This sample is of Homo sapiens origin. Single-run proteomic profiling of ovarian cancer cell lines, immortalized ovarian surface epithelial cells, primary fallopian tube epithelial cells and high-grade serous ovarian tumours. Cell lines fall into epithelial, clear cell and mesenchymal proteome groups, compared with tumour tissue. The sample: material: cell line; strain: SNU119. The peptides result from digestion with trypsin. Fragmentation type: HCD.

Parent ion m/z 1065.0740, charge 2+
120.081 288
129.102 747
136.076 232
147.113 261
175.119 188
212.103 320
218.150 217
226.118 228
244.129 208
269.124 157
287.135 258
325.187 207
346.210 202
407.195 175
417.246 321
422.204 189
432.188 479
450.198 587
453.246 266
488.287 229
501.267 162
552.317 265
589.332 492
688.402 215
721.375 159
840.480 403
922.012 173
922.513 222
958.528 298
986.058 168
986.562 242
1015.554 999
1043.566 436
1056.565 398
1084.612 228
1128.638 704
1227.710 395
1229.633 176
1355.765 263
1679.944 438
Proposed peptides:
  (+43.01)-DKYPNLQVIGGNVVTAAQAK (very high, 99%)
Mods: carbamylation on the N-terminus
Elemental formula: C93H153N27O30
Precursor error: +2.7 ppm
Bond coverage: 15 of 19
Protein match: Inosine-5'-monophosphate dehydrogenase 2 (IMPDH2, P12268)
Order not fixed by the main ion series: P4-L6, G11-V13
Assigned peaks:
129.10 y1-H2O
136.08 imm. Y
147.11 y1
212.10 PN internal
218.15 y2
226.12 TAA-H2O internal
244.13 TAA internal
269.12 b2-H2O
287.14 b2
325.19 PNL internal
346.21 y3
417.25 y4
422.20 a3
432.19 b3-H2O
450.20 b3
453.25 PNLQ internal
488.29 y5
552.32 PNLQV internal
589.33 y6
688.40 y7
721.38 b13^2
840.48 y17^2
922.01 y18^2
922.51 y18^2+i
958.53 y10
986.06 y19^2
986.56 y19^2+i
1015.55 y11
1056.57 p-NH3^2
1128.64 y12
1227.71 y13
1355.77 y14
1679.94 y17